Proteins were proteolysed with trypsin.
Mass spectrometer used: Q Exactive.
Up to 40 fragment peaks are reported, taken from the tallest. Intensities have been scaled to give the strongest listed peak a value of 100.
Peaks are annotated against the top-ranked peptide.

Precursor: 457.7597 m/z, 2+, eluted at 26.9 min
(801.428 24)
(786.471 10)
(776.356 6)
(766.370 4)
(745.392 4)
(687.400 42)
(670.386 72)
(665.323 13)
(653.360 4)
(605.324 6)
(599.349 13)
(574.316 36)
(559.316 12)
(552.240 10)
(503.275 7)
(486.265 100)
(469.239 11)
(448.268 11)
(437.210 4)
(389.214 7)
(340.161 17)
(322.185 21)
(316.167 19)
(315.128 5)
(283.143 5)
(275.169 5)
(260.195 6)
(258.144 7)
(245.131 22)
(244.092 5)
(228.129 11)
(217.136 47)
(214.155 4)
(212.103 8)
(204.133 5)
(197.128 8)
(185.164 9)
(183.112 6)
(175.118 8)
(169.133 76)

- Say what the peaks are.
  275.169 (y2 +QK), 389.214 (y3 +N), 486.265 (y4 +P), 599.349 (y5 +L), 670.386 (y6 +A), 801.428 (y7 +M), 245.131 (b2 +LM), 316.167 (b3 +A), 258.144 (y2-NH3), 469.239 (y4-NH3), 653.360 (y6-NH3), 217.136 (a2), 212.103 (int. PN), 340.161 (int. PNQ)

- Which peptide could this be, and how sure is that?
  LMALPNQK 99%

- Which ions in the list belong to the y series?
  y2, y3, y4, y5, y6 and y7.

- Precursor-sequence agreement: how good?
  The mass error is -0.7 ppm, as the calculated m/z is 457.7600.

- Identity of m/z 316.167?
  m/z 316.167: b3, the first 3 residues (LMA), charge 1+.